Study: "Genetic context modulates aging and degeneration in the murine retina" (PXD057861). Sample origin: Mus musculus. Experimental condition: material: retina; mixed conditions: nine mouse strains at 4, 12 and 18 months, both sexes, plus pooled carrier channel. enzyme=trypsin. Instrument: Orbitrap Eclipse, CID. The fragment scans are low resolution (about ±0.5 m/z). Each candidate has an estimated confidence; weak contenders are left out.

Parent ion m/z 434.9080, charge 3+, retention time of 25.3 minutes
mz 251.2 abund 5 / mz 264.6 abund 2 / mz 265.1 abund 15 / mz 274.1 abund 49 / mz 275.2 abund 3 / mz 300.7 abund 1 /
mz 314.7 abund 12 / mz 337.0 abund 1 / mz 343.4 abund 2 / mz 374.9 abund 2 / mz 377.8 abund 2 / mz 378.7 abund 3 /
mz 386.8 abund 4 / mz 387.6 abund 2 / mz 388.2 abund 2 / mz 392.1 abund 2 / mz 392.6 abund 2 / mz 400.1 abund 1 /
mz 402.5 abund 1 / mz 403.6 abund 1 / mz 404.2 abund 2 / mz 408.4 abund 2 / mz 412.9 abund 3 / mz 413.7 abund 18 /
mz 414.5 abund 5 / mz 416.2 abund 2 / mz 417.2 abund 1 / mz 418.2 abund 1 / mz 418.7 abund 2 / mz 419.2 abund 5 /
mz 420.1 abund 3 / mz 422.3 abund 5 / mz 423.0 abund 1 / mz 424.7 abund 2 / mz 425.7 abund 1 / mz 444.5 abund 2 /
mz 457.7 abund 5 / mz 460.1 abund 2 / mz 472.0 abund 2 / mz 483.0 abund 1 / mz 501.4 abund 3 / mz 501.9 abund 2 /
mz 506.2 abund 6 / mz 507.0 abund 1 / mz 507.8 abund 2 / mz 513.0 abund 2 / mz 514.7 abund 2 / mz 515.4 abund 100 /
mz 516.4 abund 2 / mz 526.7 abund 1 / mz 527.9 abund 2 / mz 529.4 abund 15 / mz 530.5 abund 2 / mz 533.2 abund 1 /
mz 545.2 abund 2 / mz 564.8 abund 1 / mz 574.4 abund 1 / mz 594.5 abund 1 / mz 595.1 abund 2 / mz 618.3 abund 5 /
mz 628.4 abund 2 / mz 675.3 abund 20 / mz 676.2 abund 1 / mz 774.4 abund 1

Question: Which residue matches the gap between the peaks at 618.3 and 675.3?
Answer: The peaks are 57.0 apart, matching glycine (G) with residue mass 57.0.

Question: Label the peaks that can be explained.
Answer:
b2 2+	265.1
y2	274.1
b3 2+	314.7
b5 2+	386.8
b1	392.1
b6-H2O 2+ or b6-NH3 2+	413.7
b6 2+	422.3
b7 2+	457.7
b8-H2O 2+	506.2
b8 2+	515.4
b2	529.4
b2 M+1	530.5
y6	618.3
y7	675.3
y7 M+1	676.2

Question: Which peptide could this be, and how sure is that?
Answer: (+304.21)-SHVGSAADVR
Est. probability: 99%

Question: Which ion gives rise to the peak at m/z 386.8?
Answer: m/z 386.8 is b5 2+: the first 5 residues (SHVGS), charge 2+.

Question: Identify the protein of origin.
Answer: Liprin-alpha 4 (Ppfia4, B8QI36), residues 484 to 493.

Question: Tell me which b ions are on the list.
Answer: b1, b2, b3, b5, b6, b7 and b8.

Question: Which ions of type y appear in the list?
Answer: y2, y6 and y7.